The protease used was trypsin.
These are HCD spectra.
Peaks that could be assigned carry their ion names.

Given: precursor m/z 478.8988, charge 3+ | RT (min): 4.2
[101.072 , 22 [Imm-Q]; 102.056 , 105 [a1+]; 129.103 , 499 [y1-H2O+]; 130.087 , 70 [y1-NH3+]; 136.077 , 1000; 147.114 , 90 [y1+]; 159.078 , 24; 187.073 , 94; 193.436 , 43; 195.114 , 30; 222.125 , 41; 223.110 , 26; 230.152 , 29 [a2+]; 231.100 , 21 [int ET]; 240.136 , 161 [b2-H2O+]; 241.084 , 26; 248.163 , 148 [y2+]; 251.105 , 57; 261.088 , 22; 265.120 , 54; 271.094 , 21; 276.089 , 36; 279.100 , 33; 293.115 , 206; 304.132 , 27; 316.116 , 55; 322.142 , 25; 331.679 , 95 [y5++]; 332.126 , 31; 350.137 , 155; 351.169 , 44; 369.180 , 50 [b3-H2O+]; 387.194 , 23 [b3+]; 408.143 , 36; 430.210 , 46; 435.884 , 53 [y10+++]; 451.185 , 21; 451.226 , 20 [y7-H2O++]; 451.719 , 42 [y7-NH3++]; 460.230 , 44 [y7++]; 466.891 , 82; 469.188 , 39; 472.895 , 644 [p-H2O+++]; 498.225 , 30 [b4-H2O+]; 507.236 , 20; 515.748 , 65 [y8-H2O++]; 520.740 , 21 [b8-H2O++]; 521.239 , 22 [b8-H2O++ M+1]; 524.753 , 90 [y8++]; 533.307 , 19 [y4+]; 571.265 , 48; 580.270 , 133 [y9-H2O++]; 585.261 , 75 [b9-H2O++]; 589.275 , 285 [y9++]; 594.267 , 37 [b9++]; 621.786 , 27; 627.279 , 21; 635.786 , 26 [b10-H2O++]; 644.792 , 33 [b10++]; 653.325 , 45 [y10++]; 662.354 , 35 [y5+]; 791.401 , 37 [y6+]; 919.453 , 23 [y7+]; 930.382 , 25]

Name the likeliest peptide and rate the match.
EKEEQEERETK
How sure: 99%